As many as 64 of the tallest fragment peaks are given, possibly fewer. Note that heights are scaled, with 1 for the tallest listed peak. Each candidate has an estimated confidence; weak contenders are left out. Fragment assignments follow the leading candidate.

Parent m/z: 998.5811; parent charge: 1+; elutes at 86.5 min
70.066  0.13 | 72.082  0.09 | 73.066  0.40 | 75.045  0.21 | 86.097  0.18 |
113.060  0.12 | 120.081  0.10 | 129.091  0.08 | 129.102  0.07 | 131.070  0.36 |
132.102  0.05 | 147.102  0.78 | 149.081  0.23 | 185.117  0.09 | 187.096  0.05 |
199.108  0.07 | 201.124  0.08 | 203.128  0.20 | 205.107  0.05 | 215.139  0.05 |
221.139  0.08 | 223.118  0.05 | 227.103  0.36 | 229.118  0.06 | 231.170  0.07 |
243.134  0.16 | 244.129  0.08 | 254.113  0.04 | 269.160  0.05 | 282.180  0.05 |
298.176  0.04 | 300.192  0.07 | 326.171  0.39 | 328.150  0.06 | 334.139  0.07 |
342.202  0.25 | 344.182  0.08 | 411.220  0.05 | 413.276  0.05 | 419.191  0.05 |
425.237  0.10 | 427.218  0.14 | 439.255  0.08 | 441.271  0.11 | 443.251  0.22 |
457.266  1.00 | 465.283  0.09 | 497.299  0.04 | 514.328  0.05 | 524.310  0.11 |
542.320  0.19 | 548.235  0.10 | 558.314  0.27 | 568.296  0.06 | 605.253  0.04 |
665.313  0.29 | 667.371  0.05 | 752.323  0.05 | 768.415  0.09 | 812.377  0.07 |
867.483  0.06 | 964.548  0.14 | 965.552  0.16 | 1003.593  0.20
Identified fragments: {"132.102": "y1+", "231.170": "y2+", "457.266": "y4+", "558.314": "y5+", "243.134": "b2+", "342.202": "b3+", "441.271": "b4+", "542.320": "b5+", "768.415": "b7+", "867.483": "b8+", "439.255": "y4-H2O+", "524.310": "b5-H2O+", "215.139": "a2+", "413.276": "a4+", "514.328": "a5+", "282.180": "internal VVT-H2O", "298.176": "internal VTP", "300.192": "internal VVT", "326.171": "internal PEV", "328.150": "internal TPE", "427.218": "internal VTPE", "70.066": "imm P", "72.082": "imm V", "86.097": "imm L/I"}
Proposed peptide: LEVVTPEVL
Confidence: high, 99%
PTMs: none
Elemental formula: C46H79N9O15
Calculated monoisotopic mass: 997.5696 Da
Precursor error: +4.3 ppm
Intensity explained: 41%
Backbone bonds with an ion: 6 of 8
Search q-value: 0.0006
Source protein: DDB1- and CUL4-associated factor 10 (DCAF10, Q5QP82)
Stretches of unproven order: L1-E2, P6-E7

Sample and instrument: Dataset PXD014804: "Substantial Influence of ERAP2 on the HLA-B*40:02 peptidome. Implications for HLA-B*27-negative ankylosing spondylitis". organism=Homo sapiens. Experimental condition: strain: HMy2.C1R transfected with HLA-B*40:02; material: B lymphoblastoid cells; extract: HLA class I-bound peptides (W6/32 immunoaffinity, acid elution). These peptides were analyzed without prior protease digestion. Precursors were fragmented using HCD; instrument: Q Exactive.